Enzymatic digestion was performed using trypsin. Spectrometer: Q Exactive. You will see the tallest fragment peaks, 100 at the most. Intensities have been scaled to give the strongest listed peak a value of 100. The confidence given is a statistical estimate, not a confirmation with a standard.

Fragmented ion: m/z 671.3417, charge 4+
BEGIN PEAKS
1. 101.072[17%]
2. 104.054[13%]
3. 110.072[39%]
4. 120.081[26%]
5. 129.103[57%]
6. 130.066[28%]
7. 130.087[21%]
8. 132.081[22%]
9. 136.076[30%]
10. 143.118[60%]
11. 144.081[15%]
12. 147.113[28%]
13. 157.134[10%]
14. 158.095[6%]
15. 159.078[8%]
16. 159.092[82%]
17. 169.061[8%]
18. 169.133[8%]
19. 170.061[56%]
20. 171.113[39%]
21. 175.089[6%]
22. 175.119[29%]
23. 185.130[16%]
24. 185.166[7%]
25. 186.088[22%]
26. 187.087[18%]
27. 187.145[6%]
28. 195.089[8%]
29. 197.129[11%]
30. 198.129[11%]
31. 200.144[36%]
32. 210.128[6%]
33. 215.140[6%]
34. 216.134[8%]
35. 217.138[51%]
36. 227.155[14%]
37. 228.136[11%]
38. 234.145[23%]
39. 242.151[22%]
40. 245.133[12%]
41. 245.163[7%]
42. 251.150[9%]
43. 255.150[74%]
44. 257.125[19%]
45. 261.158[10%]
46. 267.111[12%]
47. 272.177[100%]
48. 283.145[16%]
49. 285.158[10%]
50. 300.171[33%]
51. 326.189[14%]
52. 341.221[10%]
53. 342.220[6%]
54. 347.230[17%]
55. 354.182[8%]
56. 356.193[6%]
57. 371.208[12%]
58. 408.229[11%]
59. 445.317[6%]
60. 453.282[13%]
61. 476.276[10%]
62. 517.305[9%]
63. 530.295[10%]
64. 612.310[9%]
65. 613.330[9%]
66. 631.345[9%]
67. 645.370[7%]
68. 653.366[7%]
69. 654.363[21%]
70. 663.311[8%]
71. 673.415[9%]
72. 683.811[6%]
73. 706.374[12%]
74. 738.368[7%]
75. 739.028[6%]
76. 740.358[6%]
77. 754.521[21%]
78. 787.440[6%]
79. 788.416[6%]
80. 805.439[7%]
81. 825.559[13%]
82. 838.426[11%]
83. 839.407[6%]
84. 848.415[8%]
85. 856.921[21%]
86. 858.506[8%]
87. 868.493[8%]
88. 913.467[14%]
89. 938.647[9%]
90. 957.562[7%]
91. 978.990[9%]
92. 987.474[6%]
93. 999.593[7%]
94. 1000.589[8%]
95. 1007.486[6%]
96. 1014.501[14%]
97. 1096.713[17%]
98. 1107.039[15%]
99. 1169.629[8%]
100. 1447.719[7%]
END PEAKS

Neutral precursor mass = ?
The m/z less the proton mass (1.00728), all multiplied by 4, is 2681.338 Da.

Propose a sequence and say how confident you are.
1) WLAVGQAMLHENYSVDRVHELSK	99%

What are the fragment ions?
147.113: y1
234.145: y2
347.230: y3
476.276: y4
613.330: y5
868.493: y7
1169.629: y10
856.921: y14²⁺
913.467: y15²⁺
978.990: y16²⁺
1014.501: y17²⁺
1107.039: y19²⁺
738.368: y19³⁺
300.171: b2
371.208: b3
129.103: y1-H2O
130.087: y1-NH3
216.134: y2-H2O
848.415: y14-NH3²⁺
272.177: a2
228.136: internal AVG
257.125: internal GQA
285.158: internal VGQ
341.221: internal LAVG
356.193: internal AVGQ
101.072: immonium Q
104.054: immonium M
110.072: immonium H
136.076: immonium Y
159.092: immonium W

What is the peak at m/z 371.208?
The peak at m/z 371.208 is assigned to b3, which represents the first 3 residues (WLA), charge 1+.